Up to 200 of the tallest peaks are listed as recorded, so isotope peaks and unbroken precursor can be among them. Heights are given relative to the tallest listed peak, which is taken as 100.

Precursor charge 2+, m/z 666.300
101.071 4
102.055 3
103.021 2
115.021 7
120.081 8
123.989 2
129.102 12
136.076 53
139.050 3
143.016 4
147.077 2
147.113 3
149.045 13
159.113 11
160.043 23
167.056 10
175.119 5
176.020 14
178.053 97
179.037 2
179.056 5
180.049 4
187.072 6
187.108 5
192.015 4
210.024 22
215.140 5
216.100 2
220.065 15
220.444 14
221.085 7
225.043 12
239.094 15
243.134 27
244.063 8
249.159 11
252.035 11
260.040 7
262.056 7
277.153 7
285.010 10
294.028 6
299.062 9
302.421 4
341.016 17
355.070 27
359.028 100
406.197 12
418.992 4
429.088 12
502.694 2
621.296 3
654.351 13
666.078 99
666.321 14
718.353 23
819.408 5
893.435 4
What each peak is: y1 +R = 175.119; y5 = 621.296; y6 +P = 718.353; y7 +T = 819.408; b2 +EG = 187.072; y6-64 = 654.351; a1 = 102.055; immonium Y = 136.076
Interpretation: EGYYTPGM[+15.9949]ELR (probable)
PTMs: oxidation on M8
Intensity explained: 13%
Observed mass: 1330.585 Da
Residues whose order the peaks leave open: E1-G2, G7-L10

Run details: Proteins were cut into peptides with trypsin. Measurements were performed with Orbitrap Fusion as the instrument. Fragment m/z values are singly charged equivalents where a charge could be assigned, and as recorded otherwise.